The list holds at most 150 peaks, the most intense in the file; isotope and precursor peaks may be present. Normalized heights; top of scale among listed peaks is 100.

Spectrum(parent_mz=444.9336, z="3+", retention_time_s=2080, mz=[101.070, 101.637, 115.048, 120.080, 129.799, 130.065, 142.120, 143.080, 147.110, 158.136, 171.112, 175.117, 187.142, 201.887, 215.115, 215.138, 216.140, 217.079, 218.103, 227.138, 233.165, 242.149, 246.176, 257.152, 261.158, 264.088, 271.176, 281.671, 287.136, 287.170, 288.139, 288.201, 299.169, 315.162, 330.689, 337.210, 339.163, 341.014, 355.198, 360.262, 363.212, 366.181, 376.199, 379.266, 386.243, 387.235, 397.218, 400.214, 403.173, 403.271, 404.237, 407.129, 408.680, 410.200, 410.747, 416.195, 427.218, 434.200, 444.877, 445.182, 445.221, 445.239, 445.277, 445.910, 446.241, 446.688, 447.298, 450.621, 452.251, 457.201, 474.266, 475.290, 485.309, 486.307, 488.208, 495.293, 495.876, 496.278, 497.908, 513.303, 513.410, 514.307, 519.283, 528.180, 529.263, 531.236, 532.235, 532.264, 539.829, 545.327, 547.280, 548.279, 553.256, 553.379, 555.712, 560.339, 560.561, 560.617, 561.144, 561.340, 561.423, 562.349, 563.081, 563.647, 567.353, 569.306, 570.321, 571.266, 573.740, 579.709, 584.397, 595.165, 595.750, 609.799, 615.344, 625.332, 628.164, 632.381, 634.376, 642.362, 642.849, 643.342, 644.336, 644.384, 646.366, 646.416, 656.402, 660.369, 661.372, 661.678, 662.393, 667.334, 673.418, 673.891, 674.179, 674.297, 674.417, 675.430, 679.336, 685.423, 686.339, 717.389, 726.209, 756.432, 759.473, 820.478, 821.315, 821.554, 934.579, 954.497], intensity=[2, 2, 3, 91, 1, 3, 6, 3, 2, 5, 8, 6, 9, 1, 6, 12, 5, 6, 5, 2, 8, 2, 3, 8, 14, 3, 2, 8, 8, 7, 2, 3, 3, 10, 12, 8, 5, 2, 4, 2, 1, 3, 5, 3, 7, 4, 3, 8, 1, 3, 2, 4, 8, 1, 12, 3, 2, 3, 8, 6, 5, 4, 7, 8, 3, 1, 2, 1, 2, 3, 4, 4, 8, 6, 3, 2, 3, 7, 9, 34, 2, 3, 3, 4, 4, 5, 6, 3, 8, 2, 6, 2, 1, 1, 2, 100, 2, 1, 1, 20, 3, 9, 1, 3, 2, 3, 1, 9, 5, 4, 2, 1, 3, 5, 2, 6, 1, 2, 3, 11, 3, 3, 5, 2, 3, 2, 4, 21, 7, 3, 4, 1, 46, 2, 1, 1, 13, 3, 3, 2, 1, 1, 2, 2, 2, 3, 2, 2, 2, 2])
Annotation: [(147.110, "y1 +K"), (246.176, "y2 +V"), (560.339, "y6"), (673.418, "y7 +L"), (337.210, "y7 2+"), (820.478, "y8 +F"), (410.747, "y8 2+"), (215.138, "b2 +LT"), (400.214, "b4 +GQ"), (513.303, "b5 +L"), (660.369, "b6 +F"), (485.309, "y5-H2O"), (656.402, "y7-NH3"), (495.293, "b5-H2O"), (496.278, "b5-NH3"), (642.362, "b6-H2O"), (643.342, "b6-NH3"), (756.432, "b7-NH3"), (187.142, "a2"), (115.048, "int GG"), (171.112, "int LG"), (233.165, "int LF-CO"), (242.149, "int QL"), (261.158, "int LF"), (299.169, "int GQL"), (315.162, "int LGGS"), (446.241, "int GQLF"), (101.070, "Q immonium"), (120.080, "F immonium"), (514.307, "b5 isotope"), (661.372, "b6 isotope")]
Sequence: LTGQLFLGGSIVK
Probability correct: 90%
PTMs: none | Chemical formula: C62H105N15O17 | Calculated monoisotopic mass: 1331.7813 Da | Mass error: -1.7 ppm | Explained intensity: 50% | Taxon: Homo sapiens | Measured neutral mass: 1331.779 Da | Order taken from the database: L1-T2, G3-Q4, G8-I11

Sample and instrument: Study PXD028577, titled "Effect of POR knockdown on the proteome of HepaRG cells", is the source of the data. The sample comes from Homo sapiens. Conditions of this sample: strain: HepaRG; material: differentiated HepaRG cells. Protein cleavage by trypsin. MS instrument: 6550 iFunnel Q-TOF LC/MS.